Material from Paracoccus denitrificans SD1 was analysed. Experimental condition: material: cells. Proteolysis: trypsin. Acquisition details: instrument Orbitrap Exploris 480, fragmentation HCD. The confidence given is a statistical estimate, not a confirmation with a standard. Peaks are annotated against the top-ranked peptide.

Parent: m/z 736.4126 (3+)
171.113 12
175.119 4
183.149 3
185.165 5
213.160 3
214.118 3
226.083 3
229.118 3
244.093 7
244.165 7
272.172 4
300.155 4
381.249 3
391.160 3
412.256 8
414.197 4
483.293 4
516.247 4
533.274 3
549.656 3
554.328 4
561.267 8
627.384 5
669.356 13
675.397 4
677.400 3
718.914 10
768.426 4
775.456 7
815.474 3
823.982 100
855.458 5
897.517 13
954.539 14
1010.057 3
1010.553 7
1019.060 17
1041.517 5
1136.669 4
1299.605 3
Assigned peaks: 171.11 b2, 175.12 y1, 226.08 internal-EN-H2O, 229.12 internal-VE, 244.09 internal-EN, 300.16 b3, 391.16 internal-ENF, 414.20 b4, 533.27 a5, 561.27 b5, 627.38 y5, 675.40 y12 2+, 718.91 y13 2+, 775.46 y14 2+, 815.47 y15-NH3 2+, 823.98 y15 2+, 897.52 y16 2+, 954.54 y17 2+, 1010.06 y18-H2O 2+, 1010.55 y18-NH3 2+, 1019.06 y18 2+, 1136.67 y10
Peptide candidates:
1) AVENFPISGRPIGEIPELIR, 99%
Monoisotopic mass: 2206.2110 Da
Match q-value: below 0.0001
Protein match: Aspartate ammonia-lyase (Pden_0939, A1B0K6)
Protein positions: 29-48
Species: Paracoccus denitrificans
Neutral mass: 2206.216 Da
Stretches of unproven order: A1-V2, G9-R10, P11-I15, P16-I19